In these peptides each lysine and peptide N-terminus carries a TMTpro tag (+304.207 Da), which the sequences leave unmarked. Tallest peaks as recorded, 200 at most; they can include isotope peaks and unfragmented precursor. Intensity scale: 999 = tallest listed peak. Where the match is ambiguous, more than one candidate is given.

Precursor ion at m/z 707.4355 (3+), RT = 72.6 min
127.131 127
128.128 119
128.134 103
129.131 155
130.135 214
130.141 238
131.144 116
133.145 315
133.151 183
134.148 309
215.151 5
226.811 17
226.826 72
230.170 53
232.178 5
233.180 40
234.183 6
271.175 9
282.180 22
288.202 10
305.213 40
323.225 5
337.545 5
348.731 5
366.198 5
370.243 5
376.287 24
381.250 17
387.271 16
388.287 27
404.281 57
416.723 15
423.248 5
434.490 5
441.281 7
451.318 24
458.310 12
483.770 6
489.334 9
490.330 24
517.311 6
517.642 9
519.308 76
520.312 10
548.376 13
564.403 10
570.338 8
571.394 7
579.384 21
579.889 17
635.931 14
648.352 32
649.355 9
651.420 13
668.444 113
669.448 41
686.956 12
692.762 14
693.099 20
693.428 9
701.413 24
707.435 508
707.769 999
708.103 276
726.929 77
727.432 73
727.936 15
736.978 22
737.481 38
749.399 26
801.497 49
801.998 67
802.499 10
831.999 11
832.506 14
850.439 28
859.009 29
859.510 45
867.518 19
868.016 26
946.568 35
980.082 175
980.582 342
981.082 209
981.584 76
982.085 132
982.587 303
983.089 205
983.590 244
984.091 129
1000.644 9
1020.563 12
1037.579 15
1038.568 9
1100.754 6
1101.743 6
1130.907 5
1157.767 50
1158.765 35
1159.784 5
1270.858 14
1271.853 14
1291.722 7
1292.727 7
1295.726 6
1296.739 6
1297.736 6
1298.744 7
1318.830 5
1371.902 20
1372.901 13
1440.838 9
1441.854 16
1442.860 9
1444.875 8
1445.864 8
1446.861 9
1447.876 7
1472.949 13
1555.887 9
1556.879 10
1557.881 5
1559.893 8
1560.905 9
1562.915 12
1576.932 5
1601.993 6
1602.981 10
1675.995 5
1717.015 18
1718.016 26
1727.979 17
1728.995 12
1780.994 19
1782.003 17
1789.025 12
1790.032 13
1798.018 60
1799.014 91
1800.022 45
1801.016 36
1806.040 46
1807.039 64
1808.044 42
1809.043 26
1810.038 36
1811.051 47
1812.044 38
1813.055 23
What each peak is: y2 +IR = 288.202 | y3 +V = 387.271 | y4 +A = 458.310 | y5 +L = 571.394 | y6 +P = 668.444 | y7 +K = 1100.754 | y8 +G = 1157.767 | y8++ = 579.384 | y9 +L = 1270.858 | y9++ = 635.931 | y10 +T = 1371.902 | y11 +T = 1472.949 | y11++ = 736.978 | y12 +E = 1601.993 | y12++ = 801.497 | y13 +D = 1717.015 | y13++ = 859.009 | b1 +V = 404.281 | b2 +D = 519.308 | b3 +E = 648.352 | b4 +T = 749.399 | b5 +T = 850.439 | b7 +LG = 1020.563 | b8++ +K = 726.929 | b10++ +PL = 831.999 | b11++ +A = 867.518 | y2-NH3 = 271.175 | y3-NH3 = 370.243 | y4-NH3 = 441.281 | y6-NH3 = 651.420 | a1 = 376.287 | p+++ = 707.435 | PLA internal = 282.180 | PLAV internal = 381.250 | intact tag = 305.213 | tag reporter = 127.131 | tag reporter = 128.128 | tag reporter = 128.134 | tag reporter = 129.131 | tag reporter = 130.135 | tag reporter = 130.141 | tag reporter = 131.144 | tag reporter = 133.145 | tag reporter = 133.151 | tag reporter = 134.148 | b2 iso1 = 520.312 | y8++ iso1 = 579.889 | b3 iso1 = 649.355 | y6 iso1 = 669.448 | p+++ iso1 = 707.769 | p+++ iso2 = 708.103 | b8++ iso1 = 727.432 | b8++ iso2 = 727.936 | y11++ iso1 = 737.481 | y12++ iso1 = 801.998 | y12++ iso2 = 802.499 | b10++ iso1 = 832.506 | y13++ iso1 = 859.510 | b11++ iso1 = 868.016 | y8 iso1 = 1158.765 | y9 iso1 = 1271.853 | y10 iso1 = 1372.901 | y13 iso1 = 1718.016
Hits:
* VDETTLGKPLAVIR: 99%
Formula: C83[13C]14H168N20[15N]4O27; Explained intensity: 61%; Protein match: FecR protein domain-containing protein (Bd3031, Q6MIW4); Location: 32-45; Measured neutral mass: 2119.285 Da; Order taken from the database: I13-R14

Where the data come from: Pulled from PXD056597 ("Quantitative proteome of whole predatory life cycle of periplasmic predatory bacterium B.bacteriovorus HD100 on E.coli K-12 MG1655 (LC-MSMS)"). Sample source (organism): Bdellovibrio bacteriovorus HD100. Sample details: strain: HD100 and K-12 MG1655; material: cell pellet; genotype: wild type; medium: Ca/HEPES buffer. The protease used was trypsin. Instrument | Orbitrap Fusion Lumos.